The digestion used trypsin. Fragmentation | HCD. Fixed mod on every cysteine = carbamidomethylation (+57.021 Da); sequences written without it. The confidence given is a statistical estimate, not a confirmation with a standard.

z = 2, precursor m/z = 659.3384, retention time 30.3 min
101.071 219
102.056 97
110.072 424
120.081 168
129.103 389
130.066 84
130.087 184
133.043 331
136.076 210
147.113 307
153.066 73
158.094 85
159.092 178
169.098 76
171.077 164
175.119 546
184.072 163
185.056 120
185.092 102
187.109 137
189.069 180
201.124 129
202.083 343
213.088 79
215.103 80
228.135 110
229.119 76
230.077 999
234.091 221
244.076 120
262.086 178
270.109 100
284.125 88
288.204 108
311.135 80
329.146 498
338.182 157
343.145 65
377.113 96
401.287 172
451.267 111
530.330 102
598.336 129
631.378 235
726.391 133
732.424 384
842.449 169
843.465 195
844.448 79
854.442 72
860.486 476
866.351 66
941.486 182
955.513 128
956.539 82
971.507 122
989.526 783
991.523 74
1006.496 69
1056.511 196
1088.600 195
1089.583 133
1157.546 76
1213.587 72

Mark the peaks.
Imm-Q (101.071), Imm-E (102.056), y1-NH3 (158.094), y1 (175.119), int(DV-CO) (187.109), int(VE-CO) (201.124), a2 (202.083), int(DV) (215.103), int(VE) (229.119), b2 (230.077), y2 (288.204), b3-H2O (311.135), b3 (329.146), y3 (401.287), y4 (530.330), y5 (631.378), y6 (732.424), y7-NH3 (843.465), y7 (860.486), y8 (989.526), y9 (1088.600)

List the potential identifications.
NDVEQTTEIIR, probability 0.99